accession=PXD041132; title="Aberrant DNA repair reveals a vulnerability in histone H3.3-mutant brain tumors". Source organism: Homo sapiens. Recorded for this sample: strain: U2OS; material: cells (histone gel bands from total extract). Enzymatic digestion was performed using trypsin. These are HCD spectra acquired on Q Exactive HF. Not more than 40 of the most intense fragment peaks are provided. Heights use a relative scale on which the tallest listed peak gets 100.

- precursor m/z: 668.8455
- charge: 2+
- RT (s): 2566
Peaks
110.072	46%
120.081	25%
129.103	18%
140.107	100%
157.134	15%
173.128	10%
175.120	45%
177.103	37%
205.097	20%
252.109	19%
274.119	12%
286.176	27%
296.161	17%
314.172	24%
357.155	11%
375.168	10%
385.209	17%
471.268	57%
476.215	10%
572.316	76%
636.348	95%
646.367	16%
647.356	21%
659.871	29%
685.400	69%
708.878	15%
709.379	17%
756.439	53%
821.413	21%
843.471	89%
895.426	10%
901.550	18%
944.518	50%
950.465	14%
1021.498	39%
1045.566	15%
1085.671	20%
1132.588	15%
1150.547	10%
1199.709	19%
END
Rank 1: GFSTTSAITPAAGR (high)
PTMs: none; Monoisotopic mass: 1335.6783 Da; Error: -1.4 ppm; Intensity explained: 50%; Backbone bonds with an ion: 9 of 13; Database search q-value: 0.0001; Taxon: Homo sapiens; Stretches of unproven order: G1-F2, P10-G13
Ions assigned:
120.081	imm. F
175.120	y1
177.103	a2
205.097	b2
274.119	b3-H2O
286.176	int. AIT
375.168	b4-H2O
471.268	y5
476.215	b5-H2O
572.316	y6
685.400	y7
756.439	y8
843.471	y9
944.518	y10
1045.566	y11
1132.588	y12